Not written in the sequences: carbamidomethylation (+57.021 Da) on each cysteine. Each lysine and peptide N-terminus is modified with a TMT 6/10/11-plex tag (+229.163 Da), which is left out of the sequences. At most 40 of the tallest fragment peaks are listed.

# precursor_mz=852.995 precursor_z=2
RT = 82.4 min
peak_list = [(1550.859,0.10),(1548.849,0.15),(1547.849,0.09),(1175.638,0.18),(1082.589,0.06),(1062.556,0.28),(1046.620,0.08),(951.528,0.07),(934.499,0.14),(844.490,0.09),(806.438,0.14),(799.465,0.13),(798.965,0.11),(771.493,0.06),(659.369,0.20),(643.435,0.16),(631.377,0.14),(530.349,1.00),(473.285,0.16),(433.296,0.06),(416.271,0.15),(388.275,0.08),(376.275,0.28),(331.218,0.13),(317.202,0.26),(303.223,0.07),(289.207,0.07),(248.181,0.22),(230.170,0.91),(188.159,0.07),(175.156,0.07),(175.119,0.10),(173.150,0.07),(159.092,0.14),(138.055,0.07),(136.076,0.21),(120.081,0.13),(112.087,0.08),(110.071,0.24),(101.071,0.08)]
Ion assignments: y1 376.275 | y2 433.296 | y3 530.349 | y4 643.435 | y5 771.493 | y7 1046.620 | b1 317.202 | b2 416.271 | b4 659.369 | b5 806.438 | b6 934.499 | b7 1062.556 | b8 1175.638 | a1 289.207 | a2 388.275 | a4 631.377 | Imm-Q 101.071 | Imm-F 120.081 | Imm-W 159.092 | intact tag 230.170
Candidate: SVGWFQQLPGK, secure, 99%
Modified residues: only the fixed ones
Molecular formula: C75[13C]8H127N17[15N]2O19
Calculated mass: 1703.9765 Da
Explained intensity: 67%
Backbone bonds with an ion: 9 of 10
Measured neutral mass: 1703.975 Da
Cleavage: one end was not made by the enzyme

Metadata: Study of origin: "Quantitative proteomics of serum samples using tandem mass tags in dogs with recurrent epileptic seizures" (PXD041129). The sample was prepared from Canis lupus. Recorded for this sample: material: serum. Digestion protease: trypsin. Mass spectrometer: Q Exactive.